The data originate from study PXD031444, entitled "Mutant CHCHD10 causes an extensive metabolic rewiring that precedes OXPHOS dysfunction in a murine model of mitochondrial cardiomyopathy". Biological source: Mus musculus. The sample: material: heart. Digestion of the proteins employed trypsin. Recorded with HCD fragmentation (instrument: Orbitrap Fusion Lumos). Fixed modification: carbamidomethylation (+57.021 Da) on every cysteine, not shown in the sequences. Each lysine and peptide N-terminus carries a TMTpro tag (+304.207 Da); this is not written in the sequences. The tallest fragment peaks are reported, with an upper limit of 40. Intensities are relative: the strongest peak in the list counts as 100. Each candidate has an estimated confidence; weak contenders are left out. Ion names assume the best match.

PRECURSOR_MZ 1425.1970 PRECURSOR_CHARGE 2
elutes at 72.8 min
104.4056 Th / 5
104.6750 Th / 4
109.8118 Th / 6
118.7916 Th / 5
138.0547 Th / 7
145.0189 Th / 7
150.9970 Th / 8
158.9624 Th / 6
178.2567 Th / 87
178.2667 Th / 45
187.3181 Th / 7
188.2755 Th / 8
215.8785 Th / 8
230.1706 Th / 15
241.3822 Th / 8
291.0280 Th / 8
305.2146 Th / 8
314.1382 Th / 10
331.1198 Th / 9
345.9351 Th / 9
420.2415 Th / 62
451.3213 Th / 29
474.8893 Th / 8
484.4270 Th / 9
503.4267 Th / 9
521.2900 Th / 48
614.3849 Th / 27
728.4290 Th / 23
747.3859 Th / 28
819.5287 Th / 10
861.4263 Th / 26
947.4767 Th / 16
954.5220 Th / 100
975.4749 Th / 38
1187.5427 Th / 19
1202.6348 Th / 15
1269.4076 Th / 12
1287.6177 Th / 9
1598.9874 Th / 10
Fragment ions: y5 = 954.52, b1 = 420.24, b2 = 521.29, b6 = 975.47, y1 = 451.32, b4 = 747.39, y2 = 614.38, b5 = 861.43, y3 = 728.43, b8 = 1187.54, a6 = 947.48, y7 = 1202.63, cleaved tag = 305.21
Proposed sequence: DTPENNPDTPFDFTPENYK
Chance of being right: 0.99
Could also be: -
Mods: only the fixed ones
Formula: C115[13C]14H187N25[15N]4O43
Calculated mass: 2848.3689 Da
Mass error: +3.7 ppm
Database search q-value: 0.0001
Taxon: Mus musculus
Order not shown by the fragments: P3-E4, P7-D8, T9-D12, F13-T14, P15-E16